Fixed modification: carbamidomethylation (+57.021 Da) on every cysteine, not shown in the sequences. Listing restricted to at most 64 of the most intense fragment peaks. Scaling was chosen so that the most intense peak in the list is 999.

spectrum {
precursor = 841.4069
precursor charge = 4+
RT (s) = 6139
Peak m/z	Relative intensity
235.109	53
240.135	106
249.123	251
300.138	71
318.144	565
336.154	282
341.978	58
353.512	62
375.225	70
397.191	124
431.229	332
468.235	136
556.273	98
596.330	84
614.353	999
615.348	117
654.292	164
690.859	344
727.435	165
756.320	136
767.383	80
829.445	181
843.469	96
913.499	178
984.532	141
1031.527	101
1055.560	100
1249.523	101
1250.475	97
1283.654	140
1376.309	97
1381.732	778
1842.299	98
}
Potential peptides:
1. TFSLPPSVMEDCSFVGVEPPMAAADIPAAVEK, probability 90%
Chemical formula: C149H232N34O48S3
Theoretical neutral mass: 3361.5920 Da
Error: +1.9 ppm
Intensity explained: 65%
Bonds covered: 11 of 31
Protein: Nuclear segregation protein (SMACR_01685, A0A8S9A1Y0)
Species: Sordaria macrospora
Observed mass: 3361.598 Da
Residues the ladder does not order: T1-F2, L4-V8, M9-E18, P20-M21, A24-D25, P27-A29, V30-K32
Assigned peaks: 614.353 (y6) | 318.144 (b3-H2O) | 690.859 (y14^2+) | 431.229 (b4-H2O) | 336.154 (b3) | 249.123 (b2) | 829.445 (b8) | 913.499 (y9) | 727.435 (y7) | 984.532 (y10) | 1283.654 (y13) | 397.191 (PPMA internal) | 240.135 (PAA internal) | 1055.560 (y11) | 596.330 (y6-H2O) | 300.138 (PMA internal) | 375.225 (y3) | 235.109 (FS internal)

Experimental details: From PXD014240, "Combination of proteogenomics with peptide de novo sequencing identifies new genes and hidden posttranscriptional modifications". The sample analysed here came from Sordaria macrospora. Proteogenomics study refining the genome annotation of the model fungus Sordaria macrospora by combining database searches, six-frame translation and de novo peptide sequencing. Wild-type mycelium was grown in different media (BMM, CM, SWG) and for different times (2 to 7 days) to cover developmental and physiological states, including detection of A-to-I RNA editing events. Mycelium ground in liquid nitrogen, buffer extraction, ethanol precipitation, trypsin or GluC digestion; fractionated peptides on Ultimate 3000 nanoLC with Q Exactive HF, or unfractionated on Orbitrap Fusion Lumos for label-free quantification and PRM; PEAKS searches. Experimental condition: strain: R19027 (wild type); genotype: wild type; genome: PRJNA391581; material: mycelium; time: 7 days; medium: BMM liquid medium; method: trypsin digestion, pH 8. Proteins were digested with trypsin.